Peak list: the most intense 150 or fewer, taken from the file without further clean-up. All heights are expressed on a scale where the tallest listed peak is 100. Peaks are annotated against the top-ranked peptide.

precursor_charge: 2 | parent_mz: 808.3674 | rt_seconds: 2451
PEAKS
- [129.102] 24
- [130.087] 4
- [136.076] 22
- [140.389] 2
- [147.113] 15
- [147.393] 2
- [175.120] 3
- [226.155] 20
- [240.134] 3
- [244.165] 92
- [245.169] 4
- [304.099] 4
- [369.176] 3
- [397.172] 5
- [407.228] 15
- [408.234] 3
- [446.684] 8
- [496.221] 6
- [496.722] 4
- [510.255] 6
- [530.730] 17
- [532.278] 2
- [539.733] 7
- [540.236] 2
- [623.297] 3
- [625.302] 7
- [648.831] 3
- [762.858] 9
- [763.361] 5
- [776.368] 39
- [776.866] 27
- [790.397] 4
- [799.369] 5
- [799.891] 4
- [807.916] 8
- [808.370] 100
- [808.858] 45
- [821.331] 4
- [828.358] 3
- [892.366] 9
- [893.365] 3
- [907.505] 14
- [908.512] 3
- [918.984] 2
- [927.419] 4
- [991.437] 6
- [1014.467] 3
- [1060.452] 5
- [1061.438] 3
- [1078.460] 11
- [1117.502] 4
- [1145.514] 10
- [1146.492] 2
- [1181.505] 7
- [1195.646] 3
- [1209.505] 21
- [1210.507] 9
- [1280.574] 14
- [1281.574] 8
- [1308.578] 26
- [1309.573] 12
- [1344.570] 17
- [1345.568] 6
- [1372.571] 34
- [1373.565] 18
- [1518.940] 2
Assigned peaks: 147.113 [y1]; 244.165 [y2]; 407.228 [y3]; 625.302 [y5]; 304.099 [b3]; 821.331 [b7]; 892.366 [b8]; 446.684 [b8++]; 991.437 [b9]; 496.221 [b9++]; 1078.460 [b10]; 539.733 [b10++]; 1209.505 [b11]; 1372.571 [b12]; 129.102 [y1-H2O]; 130.087 [y1-NH3]; 226.155 [y2-H2O]; 1014.467 [b10-CH4SO]; 1060.452 [b10-H2O]; 1061.438 [b10-NH3]; 530.730 [b10-H2O++]; 1145.514 [b11-CH4SO]; 1308.578 [b12-CH4SO]; 1181.505 [a11]; 1344.570 [a12]; 776.368 [p-CH4SO++]; 799.369 [p-H2O++]; 808.370 [p++]; 136.076 [imm Y]; 245.169 [y2 iso1]; 408.234 [y3 iso1]; 496.722 [b9++ iso1]; 540.236 [b10++ iso1]; 776.866 [p-CH4SO++ iso1]; 893.365 [b8 iso1]; 1210.507 [b11 iso1]; 1309.573 [b12-CH4SO iso1]; 1345.568 [a12 iso1]; 1373.565 [b12 iso1]
Peptide call: MGDRDVM(ox)AVSMYPK
Reliability: likely, 65%
Runners-up: M(ox)GDRDVMAVSMYPK - long shot, 30%
Protein match: M1 family metallopeptidase (V1I91_15930, A0ABU7IX59)
Protein positions: 345-358
Observed mass: 1614.720 Da

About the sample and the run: The material is from Maribacter sp. MAR_2009_72. Conditions of this sample: strain: MAR_2009_72 (DSM 29384); material: cells; medium: HaHa_100V with 0.3 g/L casamino acids; treatment: galactose; dose: 2 g/L; time: harvest at OD600 0.25. The protease here was trypsin. Spectra were acquired by HCD fragmentation; the instrument was Q Exactive HF.